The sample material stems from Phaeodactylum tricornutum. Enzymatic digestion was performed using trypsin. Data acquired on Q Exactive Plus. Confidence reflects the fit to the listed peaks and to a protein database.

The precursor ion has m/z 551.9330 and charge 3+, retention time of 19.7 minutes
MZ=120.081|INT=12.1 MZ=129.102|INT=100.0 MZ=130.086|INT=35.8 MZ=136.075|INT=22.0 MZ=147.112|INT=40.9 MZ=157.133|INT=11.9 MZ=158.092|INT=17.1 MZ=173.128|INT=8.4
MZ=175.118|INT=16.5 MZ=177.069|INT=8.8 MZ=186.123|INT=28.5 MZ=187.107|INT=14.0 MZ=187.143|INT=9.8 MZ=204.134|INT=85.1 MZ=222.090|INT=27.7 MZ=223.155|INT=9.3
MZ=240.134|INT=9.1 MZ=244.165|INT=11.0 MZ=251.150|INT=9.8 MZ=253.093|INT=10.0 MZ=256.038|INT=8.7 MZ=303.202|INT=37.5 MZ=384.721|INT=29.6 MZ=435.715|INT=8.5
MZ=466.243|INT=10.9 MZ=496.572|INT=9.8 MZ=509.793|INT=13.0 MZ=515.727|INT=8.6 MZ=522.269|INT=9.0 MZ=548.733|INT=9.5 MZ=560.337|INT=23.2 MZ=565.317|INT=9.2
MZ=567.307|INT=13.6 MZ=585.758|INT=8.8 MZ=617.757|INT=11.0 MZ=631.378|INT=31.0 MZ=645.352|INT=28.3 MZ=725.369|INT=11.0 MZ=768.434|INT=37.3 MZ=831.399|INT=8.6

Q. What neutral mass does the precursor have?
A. 1652.777 Da, i.e. (m/z − 1.00728) × 3.

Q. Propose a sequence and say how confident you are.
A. [Carbamidomethyl]-M[Oxidation]C[Carbamidomethyl]GVDHIHAGTVVGK
Posterior probability: 90%
Other possibilities: none close

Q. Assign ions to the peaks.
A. 129.102 y1-H2O, 130.086 y1-NH3, 147.112 y1, 177.069 a1, 186.123 y2-H2O, 187.107 y2-NH3, 204.134 y2, 223.155 int HI-CO, 251.150 int HI, 253.093 int DH, 303.202 y3, 384.721 y8^2+, 509.793 y10^2+, 560.337 y6, 567.307 y11^2+, 617.757 b11-H2O^2+, 631.378 y7, 645.352 y13^2+, 725.369 y14^2+, 768.434 y8

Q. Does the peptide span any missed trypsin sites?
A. It has none.

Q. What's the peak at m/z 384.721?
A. m/z 384.721: y8^2+, the last 8 residues (HAGTVVGK), charge 2+.

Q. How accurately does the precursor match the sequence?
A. m/z calculated: 551.9327. Resulting error: +0.5 ppm.

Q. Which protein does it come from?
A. Ribulose bisphosphate carboxylase large chain (rbcL, Q9TK52), residues 323 to 337.